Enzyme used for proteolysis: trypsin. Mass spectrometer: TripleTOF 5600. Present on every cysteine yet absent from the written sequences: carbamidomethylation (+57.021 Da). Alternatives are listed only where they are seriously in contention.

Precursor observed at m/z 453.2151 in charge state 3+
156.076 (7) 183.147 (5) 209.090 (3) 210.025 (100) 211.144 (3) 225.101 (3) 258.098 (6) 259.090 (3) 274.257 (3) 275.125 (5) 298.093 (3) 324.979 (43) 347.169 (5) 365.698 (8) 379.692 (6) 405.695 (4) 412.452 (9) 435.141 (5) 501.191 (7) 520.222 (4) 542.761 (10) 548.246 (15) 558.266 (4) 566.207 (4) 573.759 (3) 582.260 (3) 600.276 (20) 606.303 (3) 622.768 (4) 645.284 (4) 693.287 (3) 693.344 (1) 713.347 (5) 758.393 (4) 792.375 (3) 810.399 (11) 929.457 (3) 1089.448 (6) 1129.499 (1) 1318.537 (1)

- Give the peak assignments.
  156.076 [y1+] | 225.101 [y2-H2O+] | 379.692 [b6++] | 405.695 [y7++] | 501.191 [y4+] | 542.761 [y9++] | 548.246 [b4+] | 558.266 [b9++] | 582.260 [y5-H2O+] | 622.768 [y10++] | 645.284 [b5+] | 713.347 [y6+] | 792.375 [y7-H2O+] | 810.399 [y7+] | 929.457 [y8-H2O+]

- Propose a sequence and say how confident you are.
  1. LCHHPIVEESH (99%)

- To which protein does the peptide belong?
  Nucleoside diphosphate kinase homolog 5 (NME5, A0A4X1V592), residues 284 to 294; the same sequence is also encoded elsewhere (other genes: 1).

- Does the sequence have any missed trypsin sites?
  The peptide contains none.